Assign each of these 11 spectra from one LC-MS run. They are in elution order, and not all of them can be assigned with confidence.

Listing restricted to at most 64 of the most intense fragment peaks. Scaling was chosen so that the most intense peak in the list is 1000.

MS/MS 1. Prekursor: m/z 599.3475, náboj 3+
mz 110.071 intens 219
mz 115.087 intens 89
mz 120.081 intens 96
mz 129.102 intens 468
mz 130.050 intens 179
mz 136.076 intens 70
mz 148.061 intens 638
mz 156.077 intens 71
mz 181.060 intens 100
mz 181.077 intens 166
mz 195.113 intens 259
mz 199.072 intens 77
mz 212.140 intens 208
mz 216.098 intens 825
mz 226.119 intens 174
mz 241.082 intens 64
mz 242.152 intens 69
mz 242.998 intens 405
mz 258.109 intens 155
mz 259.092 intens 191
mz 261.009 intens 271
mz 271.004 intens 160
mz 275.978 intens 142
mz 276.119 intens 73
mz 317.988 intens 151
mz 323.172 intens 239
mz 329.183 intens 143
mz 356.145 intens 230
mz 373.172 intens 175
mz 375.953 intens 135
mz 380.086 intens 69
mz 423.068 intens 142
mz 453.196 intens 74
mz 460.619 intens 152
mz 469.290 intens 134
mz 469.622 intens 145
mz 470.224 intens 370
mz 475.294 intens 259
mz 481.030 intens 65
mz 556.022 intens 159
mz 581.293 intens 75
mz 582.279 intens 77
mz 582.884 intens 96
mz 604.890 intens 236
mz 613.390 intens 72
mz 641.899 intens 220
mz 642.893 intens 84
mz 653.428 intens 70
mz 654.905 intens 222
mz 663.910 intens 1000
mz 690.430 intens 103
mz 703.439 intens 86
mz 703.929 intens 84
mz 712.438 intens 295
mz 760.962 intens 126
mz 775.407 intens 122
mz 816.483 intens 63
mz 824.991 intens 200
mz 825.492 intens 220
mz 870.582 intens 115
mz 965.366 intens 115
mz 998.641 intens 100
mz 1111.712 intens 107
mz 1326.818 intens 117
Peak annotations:
y1-H2O: 130.050
y1: 148.061
internal PP: 195.113
b2-NH3: 199.072
b2: 216.098
internal PQ: 226.119
internal QI: 242.152
y2-H2O: 258.109
y2-NH3: 259.092
y2: 276.119
internal PPQ: 323.172
b3: 329.183
y3-NH3: 356.145
y3: 373.172
y4-NH3: 453.196
y4: 470.224
b11++: 613.390
b12-H2O++: 654.905
b12++: 663.910
b13-NH3++: 703.929
b13++: 712.438
b14++: 760.962
b15-NH3++: 816.483
b15++: 824.991
b15++ iso1: 825.492
b12: 1326.818
Potential peptides:
* SQIQSKKKILATPPQE, highly likely
Elemental formula: C79H138N22O25 | Precursor mass error: +0.2 ppm | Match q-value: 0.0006 | Neutral mass: 1795.021 Da

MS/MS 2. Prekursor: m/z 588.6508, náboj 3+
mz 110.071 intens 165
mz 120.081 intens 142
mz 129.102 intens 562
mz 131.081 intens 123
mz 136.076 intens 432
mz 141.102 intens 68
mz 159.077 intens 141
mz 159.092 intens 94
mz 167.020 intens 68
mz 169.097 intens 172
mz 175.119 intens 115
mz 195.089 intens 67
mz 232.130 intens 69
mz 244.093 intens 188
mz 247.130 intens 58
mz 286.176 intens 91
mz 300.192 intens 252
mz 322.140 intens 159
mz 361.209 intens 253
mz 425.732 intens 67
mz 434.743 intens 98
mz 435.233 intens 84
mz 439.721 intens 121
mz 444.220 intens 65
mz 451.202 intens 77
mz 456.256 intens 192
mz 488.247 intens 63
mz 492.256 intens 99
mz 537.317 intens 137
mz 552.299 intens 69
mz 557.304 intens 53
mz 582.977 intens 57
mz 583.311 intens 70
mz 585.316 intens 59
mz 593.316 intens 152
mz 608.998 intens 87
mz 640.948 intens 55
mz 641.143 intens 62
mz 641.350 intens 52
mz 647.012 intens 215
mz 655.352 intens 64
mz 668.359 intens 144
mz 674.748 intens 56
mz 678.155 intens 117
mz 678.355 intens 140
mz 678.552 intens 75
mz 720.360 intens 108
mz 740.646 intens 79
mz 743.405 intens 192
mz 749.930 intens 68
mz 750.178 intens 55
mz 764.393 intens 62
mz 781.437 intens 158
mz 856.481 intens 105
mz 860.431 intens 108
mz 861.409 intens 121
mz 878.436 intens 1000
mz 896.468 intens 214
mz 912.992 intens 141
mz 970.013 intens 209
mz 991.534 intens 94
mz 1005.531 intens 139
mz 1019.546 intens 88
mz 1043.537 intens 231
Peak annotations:
Imm-H: 110.071
Imm-F: 120.081
Imm-Y: 136.076
y1: 175.119
b6++: 361.209
b7++: 434.743
b4: 456.256
b8++: 492.256
y4: 537.317
precursor-NH3+++: 582.977
precursor-NH3+++ iso1: 583.311
b5: 593.316
y5: 668.359
y6: 781.437
y7: 896.468
y8: 1043.537
Potential peptides:
* ARLDHKFDLMYAKR, almost certain
Elemental formula: C79H126N24O20S | Precursor mass error: +0.3 ppm | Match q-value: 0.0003 | Neutral mass: 1762.931 Da

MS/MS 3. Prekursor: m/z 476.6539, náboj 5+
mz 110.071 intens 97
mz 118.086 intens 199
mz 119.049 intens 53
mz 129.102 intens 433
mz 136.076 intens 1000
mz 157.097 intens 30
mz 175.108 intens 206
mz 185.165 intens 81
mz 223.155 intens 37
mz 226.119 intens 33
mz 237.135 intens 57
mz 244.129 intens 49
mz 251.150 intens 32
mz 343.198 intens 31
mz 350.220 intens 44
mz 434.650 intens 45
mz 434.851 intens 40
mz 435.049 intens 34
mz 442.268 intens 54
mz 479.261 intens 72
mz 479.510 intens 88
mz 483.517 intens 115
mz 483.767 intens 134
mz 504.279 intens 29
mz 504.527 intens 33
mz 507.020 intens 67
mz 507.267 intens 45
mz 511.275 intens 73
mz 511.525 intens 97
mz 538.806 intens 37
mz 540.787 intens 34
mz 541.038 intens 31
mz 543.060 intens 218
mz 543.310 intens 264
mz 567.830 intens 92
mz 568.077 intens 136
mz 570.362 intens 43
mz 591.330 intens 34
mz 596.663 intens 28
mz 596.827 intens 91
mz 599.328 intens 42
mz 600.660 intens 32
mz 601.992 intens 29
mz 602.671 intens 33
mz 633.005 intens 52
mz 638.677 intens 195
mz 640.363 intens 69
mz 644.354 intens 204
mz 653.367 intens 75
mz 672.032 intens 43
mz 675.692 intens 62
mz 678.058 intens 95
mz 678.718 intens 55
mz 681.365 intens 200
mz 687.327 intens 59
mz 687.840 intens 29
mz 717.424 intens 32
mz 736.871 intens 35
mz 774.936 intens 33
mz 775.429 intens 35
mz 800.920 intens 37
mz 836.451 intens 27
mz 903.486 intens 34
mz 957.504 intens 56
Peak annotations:
Imm-H: 110.071
y1: 118.086
Imm-Y: 136.076
y2-H2O: 157.097
y2: 175.108
b2-H2O: 226.119
b2: 244.129
b3: 343.198
b4: 442.268
b5: 570.362
b12++: 599.328
b17+++: 600.660
b19+++: 638.677
b20+++: 681.365
b19++: 957.504
Potential peptides:
* KDVVKVGAVDADKHHSLGGQYGV, highly likely
Elemental formula: C104H167N31O33 | Precursor mass error: -0.5 ppm | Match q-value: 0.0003 | Neutral mass: 2378.233 Da

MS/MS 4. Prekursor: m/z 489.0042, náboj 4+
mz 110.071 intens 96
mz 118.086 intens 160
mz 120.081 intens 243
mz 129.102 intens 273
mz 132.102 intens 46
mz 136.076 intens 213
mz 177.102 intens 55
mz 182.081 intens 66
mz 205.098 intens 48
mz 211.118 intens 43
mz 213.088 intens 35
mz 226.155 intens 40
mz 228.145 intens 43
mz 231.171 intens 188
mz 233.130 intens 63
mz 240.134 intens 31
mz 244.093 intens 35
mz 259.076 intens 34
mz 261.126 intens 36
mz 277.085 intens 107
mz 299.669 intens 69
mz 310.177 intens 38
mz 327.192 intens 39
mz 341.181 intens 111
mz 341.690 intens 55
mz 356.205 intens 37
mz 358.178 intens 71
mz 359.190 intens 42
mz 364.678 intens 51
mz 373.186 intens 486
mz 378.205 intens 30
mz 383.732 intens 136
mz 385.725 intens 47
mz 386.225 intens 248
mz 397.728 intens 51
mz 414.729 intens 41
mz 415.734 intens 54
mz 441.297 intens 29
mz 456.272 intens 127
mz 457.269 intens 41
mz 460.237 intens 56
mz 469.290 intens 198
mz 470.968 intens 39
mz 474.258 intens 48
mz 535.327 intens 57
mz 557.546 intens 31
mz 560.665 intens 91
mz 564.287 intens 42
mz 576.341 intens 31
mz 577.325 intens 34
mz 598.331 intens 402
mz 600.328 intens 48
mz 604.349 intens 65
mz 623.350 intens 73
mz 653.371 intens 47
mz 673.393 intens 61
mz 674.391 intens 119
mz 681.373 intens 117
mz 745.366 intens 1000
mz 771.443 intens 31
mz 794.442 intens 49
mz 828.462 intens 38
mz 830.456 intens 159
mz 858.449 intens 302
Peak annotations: no assignments
Potential peptides: no confident match
Neutral mass: 1951.988 Da

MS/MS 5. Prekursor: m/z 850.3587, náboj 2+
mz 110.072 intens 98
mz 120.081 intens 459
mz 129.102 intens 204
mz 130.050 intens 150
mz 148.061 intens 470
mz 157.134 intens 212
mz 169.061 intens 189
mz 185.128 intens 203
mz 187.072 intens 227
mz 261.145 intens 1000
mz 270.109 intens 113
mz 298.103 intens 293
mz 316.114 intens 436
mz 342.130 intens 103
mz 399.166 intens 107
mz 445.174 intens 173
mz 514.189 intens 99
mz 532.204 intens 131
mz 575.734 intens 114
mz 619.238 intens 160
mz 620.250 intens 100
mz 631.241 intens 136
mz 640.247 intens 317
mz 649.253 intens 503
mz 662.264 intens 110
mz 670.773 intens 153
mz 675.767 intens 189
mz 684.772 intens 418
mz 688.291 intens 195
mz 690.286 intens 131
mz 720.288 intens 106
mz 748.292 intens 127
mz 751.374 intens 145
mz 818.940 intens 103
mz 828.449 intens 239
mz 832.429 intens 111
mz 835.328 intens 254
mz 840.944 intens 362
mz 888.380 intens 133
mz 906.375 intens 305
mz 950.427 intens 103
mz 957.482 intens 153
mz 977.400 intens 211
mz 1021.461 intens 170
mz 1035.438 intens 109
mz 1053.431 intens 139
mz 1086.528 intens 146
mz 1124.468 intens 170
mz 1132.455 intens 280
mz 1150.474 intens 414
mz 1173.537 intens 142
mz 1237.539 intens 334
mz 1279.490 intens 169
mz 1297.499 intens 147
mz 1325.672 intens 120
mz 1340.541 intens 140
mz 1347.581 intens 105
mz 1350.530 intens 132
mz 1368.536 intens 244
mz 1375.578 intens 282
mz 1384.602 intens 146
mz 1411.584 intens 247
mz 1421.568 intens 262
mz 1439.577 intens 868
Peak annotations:
Imm-F: 120.081
y1-H2O: 130.050
y1: 148.061
internal AL-CO: 157.134
b2-H2O: 169.061
internal AL: 185.128
b2: 187.072
y2: 261.145
b3-H2O: 298.103
b3: 316.114
b4-H2O: 445.174
b5-H2O: 532.204
b10++: 575.734
b11-H2O++: 640.247
b11++: 649.253
b12-H2O++: 675.767
b12++: 684.772
b13++: 720.288
b8-H2O: 888.380
y8: 950.427
y9: 1021.461
b9: 1035.438
b10-H2O: 1132.455
b10: 1150.474
y11-CH4SO: 1173.537
y11: 1237.539
b11-H2O: 1279.490
b11: 1297.499
a12: 1340.541
b12-H2O: 1350.530
b12: 1368.536
b13-CH4SO: 1375.578
y12: 1384.602
a13: 1411.584
b13-H2O: 1421.568
b13: 1439.577
Potential peptides:
* EGEFSEAREDM[Oxidation]AALE, almost certain
Elemental formula: C69H106N18O30S | Precursor mass error: -0.9 ppm | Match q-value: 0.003 | Neutral mass: 1698.703 Da

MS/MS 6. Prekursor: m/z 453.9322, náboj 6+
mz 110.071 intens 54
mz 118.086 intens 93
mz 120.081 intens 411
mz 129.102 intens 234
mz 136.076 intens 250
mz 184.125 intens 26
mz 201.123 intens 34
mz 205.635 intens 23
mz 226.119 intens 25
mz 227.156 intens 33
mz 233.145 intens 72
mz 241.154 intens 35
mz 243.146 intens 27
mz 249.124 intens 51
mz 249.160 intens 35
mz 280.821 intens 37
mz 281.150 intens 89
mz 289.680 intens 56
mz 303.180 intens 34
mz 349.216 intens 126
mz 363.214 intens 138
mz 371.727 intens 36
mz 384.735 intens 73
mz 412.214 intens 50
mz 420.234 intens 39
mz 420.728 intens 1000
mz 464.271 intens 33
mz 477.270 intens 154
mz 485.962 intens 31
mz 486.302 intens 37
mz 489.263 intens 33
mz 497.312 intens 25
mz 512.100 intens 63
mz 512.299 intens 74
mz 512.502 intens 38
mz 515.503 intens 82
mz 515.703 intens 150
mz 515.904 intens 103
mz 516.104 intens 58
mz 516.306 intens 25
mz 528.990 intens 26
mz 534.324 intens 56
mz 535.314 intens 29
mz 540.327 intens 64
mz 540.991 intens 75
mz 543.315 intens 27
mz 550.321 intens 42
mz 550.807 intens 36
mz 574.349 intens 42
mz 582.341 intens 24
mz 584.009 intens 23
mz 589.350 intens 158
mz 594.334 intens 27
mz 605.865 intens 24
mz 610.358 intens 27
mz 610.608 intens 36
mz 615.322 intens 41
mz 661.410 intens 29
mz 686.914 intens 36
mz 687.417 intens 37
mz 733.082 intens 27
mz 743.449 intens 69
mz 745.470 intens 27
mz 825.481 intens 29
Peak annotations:
y1: 118.086
Imm-F: 120.081
Imm-Y: 136.076
b3++: 205.635
b4++: 241.154
internal NK: 243.146
b7+++: 280.821
y2: 281.150
b5++: 289.680
b6++: 363.214
b7-NH3++: 412.214
b7++: 420.728
b4-NH3: 464.271
b8++: 477.270
y12+++: 497.312
y13+++: 540.327
b9++: 550.807
y14+++: 589.350
b10++: 615.322
b18+++: 733.082
y12++: 745.470
Potential peptides:
* PRRAPFDLFENKKKKNNIKLYV, almost certain
Elemental formula: C126H204N36O31 | Precursor mass error: +0.1 ppm | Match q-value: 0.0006 | Neutral mass: 2717.550 Da

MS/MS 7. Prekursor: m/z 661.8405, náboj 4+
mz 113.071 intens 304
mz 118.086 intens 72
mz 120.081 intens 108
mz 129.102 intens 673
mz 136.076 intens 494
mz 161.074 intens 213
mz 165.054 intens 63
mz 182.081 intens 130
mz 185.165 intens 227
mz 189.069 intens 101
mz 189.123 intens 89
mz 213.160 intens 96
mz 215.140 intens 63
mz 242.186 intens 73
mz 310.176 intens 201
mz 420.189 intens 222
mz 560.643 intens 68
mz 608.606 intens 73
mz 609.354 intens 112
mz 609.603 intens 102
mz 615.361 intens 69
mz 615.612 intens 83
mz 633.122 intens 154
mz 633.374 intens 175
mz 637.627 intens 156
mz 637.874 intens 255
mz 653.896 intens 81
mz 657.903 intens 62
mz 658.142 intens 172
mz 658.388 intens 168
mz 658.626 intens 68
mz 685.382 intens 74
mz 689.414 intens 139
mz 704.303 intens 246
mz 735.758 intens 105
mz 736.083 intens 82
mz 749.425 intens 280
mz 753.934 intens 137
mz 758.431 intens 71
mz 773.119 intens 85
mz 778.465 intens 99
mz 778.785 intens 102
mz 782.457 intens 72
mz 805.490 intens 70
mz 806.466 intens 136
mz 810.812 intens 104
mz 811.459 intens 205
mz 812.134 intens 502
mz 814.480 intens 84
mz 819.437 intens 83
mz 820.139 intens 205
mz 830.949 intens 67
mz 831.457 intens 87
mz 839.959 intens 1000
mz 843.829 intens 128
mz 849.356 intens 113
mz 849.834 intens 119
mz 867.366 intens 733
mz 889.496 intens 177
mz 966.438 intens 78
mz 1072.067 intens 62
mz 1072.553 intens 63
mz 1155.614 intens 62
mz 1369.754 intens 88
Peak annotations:
Imm-Y: 136.076
a2: 161.074
y1: 182.081
b2: 189.069
internal LT: 215.140
internal LK: 242.186
y2: 310.176
y11++: 653.896
y12++: 689.414
b7: 704.303
y13++: 753.934
y22+++: 819.437
y15-H2O++: 830.949
y15-H2O++ iso1: 831.457
y15++: 839.959
b8-H2O: 849.356
b8: 867.366
y16++: 889.496
b9: 966.438
Potential peptides:
* GMGQKDSYVGDEAQSKRGILTLKY, highly likely
Elemental formula: C114H186N32O38S | Precursor mass error: +0.1 ppm | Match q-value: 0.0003 | Neutral mass: 2643.333 Da

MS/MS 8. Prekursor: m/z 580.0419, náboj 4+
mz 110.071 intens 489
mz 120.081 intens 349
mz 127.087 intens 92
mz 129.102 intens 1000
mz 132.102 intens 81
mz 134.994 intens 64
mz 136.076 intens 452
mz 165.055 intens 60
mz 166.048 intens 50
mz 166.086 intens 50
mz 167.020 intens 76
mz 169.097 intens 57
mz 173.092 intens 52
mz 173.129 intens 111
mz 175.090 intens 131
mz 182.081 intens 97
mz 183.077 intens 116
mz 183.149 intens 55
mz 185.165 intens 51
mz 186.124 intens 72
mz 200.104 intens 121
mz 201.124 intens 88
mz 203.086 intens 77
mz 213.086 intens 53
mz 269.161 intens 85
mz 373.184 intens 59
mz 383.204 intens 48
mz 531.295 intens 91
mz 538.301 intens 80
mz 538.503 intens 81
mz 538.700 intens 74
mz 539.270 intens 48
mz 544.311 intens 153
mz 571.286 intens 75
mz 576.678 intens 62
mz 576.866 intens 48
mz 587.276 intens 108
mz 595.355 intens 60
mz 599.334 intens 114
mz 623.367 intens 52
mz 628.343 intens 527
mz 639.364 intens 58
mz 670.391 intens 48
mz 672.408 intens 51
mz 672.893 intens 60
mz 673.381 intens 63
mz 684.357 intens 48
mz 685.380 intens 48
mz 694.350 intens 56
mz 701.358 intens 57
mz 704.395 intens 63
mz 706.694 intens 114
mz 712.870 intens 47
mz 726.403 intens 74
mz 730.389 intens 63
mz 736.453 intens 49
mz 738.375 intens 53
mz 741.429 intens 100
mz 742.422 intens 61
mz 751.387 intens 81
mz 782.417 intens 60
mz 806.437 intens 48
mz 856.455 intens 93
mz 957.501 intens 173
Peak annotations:
Imm-H: 110.071
y1: 132.102
Imm-Y: 136.076
b2-NH3: 183.077
b2: 200.104
y2: 269.161
y3: 383.204
y5: 595.355
y12++: 684.357
y19+++: 706.694
y13++: 712.870
y6: 726.403
b7: 730.389
Potential peptides:
* AQTTRTAYGPNGMNKMVINHL, highly likely
Elemental formula: C98H161N31O30S2 | Precursor mass error: -3.5 ppm | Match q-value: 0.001 | Neutral mass: 2316.138 Da

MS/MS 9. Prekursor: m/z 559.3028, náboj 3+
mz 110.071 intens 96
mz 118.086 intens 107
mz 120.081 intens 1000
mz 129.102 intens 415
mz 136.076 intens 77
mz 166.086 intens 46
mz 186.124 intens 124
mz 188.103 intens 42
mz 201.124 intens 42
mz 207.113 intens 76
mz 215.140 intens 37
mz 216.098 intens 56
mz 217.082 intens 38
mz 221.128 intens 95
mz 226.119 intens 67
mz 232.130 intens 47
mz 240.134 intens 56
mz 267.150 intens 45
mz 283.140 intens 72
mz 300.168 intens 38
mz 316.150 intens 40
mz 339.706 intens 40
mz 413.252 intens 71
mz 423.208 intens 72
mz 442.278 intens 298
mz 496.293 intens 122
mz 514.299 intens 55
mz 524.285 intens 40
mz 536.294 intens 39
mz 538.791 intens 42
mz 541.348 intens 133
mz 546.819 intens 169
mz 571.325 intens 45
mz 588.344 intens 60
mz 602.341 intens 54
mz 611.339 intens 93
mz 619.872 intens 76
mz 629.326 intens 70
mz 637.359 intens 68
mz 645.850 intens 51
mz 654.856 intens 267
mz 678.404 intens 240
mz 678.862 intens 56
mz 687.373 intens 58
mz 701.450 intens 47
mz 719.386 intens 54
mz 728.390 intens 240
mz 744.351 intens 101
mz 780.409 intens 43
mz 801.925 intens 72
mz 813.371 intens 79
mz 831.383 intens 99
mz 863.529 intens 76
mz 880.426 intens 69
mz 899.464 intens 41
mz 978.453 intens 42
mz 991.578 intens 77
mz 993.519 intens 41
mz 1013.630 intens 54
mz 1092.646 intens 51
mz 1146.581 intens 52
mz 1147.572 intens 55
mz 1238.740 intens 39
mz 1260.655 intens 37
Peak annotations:
y1: 118.086
Imm-F: 120.081
y2: 232.130
b3-NH3: 283.140
b3: 300.168
b4: 413.252
b5-H2O: 496.293
b5: 514.299
b10++: 538.791
b6: 571.325
b13-NH3++: 678.862
b13++: 687.373
Potential peptides:
* NGKLTGMAFRVPTANV, almost certain
Elemental formula: C73H122N22O21S | Precursor mass error: -0.6 ppm | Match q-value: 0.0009 | Neutral mass: 1674.887 Da
Further peaks fit a co-eluting peptide: RHEIEGTGLPQAQLLWRKV (4+, m/z 558.57): b3 423.208, b4 536.294, y5 701.450, b8 880.426, b9 993.519, y8 1013.630, y10 1238.740

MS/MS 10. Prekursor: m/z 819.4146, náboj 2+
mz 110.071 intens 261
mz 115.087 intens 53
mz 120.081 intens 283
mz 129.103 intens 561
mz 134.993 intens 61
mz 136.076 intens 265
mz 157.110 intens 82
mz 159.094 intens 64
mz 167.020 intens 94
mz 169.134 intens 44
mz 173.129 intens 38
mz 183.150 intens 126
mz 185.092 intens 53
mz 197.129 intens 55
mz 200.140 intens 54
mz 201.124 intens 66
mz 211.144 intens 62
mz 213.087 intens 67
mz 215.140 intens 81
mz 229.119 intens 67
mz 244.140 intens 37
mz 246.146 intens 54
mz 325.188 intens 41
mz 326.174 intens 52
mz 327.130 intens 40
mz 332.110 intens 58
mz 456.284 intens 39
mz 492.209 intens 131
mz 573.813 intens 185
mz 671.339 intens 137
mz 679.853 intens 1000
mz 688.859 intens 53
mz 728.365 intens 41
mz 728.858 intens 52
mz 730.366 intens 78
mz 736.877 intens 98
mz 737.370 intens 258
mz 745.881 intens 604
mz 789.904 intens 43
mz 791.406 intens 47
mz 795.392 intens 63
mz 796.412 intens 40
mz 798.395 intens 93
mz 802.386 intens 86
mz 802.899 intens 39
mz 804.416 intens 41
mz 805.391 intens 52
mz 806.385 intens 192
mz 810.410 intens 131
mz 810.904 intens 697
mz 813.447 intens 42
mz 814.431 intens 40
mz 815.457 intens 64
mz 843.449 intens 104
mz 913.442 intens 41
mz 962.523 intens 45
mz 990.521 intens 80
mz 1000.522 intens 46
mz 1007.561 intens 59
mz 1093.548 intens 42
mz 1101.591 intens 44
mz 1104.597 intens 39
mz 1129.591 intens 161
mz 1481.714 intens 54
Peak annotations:
Imm-F: 120.081
internal PD-CO: 185.092
internal PD: 213.087
b2: 244.140
internal PDN: 327.130
y4: 492.209
b10++: 573.813
b12-NH3++: 671.339
b12++: 679.853
b13-NH3++: 728.365
b7: 730.366
b13++: 736.877
y6: 795.392
precursor-H2O++: 810.410
precursor-NH3++: 810.904
a8: 815.457
b8: 843.449
a9: 962.523
b9: 990.521
y9: 1093.548
b10-NH3: 1129.591
y13: 1481.714
Potential peptides:
* RSGPFGQIFRPDNF, about even
* RSGPFGQLFRPDNF, about even
Neutral mass: 1636.815 Da

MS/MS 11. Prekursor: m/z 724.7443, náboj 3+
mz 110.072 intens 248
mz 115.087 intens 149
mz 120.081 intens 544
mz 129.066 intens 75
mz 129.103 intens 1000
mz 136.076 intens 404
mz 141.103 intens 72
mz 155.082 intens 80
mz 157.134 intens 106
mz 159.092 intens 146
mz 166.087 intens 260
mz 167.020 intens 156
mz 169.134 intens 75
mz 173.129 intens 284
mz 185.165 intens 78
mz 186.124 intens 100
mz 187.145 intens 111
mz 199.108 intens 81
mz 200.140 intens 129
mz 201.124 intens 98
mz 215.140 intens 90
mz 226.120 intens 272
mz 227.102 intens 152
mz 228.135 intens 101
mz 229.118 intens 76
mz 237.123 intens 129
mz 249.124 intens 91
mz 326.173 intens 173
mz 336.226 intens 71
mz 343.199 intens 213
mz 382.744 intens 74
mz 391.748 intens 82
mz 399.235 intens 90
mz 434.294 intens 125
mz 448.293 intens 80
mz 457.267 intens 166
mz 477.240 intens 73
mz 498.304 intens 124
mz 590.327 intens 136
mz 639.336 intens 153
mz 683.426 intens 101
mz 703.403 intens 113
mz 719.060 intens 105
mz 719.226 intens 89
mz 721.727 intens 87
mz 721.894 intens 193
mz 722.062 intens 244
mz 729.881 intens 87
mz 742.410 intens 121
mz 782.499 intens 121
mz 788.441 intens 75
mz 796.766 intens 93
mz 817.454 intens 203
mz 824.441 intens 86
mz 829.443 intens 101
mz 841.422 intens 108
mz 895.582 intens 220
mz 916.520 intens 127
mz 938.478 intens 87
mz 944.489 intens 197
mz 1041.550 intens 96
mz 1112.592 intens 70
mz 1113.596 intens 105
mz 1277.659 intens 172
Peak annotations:
Imm-F: 120.081
b2: 129.066
y1: 166.087
internal AVG: 228.135
y2: 237.123
b9-H2O++: 382.744
b9++: 391.748
b5: 399.235
b10++: 448.293
b6: 498.304
y12++: 639.336
b8: 683.426
b15++: 703.403
precursor-NH3+++: 719.060
b9: 782.499
y8: 824.441
y16-NH3++: 829.443
b10: 895.582
y9: 938.478
y12: 1277.659
Potential peptides:
* GAAKAVGKVIPELNGKLTGMAF, about even
* GAAKAVGKVLPELNGKLTGMAF, about even
Neutral mass: 2171.211 Da

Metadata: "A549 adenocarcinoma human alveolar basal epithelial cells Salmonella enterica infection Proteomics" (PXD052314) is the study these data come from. Species in the dataset: Escherichia coli and Homo sapiens. The sample: strain: A549; material: cells. No enzymatic digestion preceded the measurement of these peptides. Fragmentation was carried out by HCD, with Orbitrap Exploris 480 as the instrument.